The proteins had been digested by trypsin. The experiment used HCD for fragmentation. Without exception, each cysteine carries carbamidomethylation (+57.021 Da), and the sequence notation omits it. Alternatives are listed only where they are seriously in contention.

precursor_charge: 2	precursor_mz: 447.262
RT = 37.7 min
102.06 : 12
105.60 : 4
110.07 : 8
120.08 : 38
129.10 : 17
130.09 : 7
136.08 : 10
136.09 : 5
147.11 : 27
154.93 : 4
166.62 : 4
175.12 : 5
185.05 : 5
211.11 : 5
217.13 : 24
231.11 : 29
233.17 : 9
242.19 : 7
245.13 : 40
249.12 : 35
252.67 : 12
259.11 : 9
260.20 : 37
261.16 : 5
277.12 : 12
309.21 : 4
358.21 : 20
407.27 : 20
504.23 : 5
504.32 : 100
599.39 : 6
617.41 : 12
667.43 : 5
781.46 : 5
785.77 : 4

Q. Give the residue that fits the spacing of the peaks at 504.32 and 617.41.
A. The distance between the peaks is 113.09, which fits the residue mass of leucine or isoleucine (L/I), 113.08.

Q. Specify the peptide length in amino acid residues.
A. Its length is 7 residues.

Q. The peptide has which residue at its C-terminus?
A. Lysine (K).

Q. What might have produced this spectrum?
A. EFLPFLK
Match probability: 99%

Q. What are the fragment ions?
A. y4 (504.32), PF internal (245.13), Imm-F (120.08), y2 (260.20), a2 (249.12), y1 (147.11), PF-CO internal (217.13), FLP internal (358.21), y3 (407.27), y1-H2O (129.10), y5 (617.41), b2 (277.12), y4^2+ (252.67), a1 (102.06), b2-H2O (259.11), FL-CO internal (233.17), y2-H2O (242.19), y1-NH3 (130.09), FL internal (261.16), y5^2+ (309.21)

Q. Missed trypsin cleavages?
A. No missed sites.

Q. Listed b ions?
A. b2.

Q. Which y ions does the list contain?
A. y1, y2, y3, y4 and y5.